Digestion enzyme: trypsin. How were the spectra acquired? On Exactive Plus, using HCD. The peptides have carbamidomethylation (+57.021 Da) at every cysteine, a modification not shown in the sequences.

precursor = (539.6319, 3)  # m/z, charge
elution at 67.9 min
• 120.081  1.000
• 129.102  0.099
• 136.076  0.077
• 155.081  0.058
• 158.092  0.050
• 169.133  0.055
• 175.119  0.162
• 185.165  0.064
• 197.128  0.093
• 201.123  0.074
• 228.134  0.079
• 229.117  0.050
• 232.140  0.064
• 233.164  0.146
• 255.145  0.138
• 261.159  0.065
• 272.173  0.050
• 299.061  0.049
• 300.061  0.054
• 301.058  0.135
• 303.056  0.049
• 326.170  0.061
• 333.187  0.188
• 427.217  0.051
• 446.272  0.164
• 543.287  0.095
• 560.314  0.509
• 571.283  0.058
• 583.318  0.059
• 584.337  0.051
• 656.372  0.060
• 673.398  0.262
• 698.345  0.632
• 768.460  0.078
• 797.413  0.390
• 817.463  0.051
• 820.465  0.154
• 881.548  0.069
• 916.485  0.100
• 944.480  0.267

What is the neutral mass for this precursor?
The calculation (m/z − 1.00728) × 3 returns 1615.874 Da.

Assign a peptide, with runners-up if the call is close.
* RPTLDDVFLNLTGR, firm, 99%

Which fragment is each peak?
imm. F (120.081); y1-NH3 (158.092); y1 (175.119); int(LD-CO) (201.123); int(LN) (228.134); int(LD) (229.117); y2 (232.140); int(FL-CO) (233.164); int(FL) (261.159); y3 (333.187); int(PTLD) (427.217); y4 (446.272); y5-NH3 (543.287); y5 (560.314); b5 (583.318); y6-NH3 (656.372); y6 (673.398); b6 (698.345); b7 (797.413); y7 (820.465); a8 (916.485); b8 (944.480)

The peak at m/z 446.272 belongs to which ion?
The ion y4 accounts for m/z 446.272: the last 4 residues (LTGR), charge 1+.

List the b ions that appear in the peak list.
b5, b6, b7 and b8.

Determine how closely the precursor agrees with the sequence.
The mass error is +3.5 ppm, as the calculated m/z is 539.6300.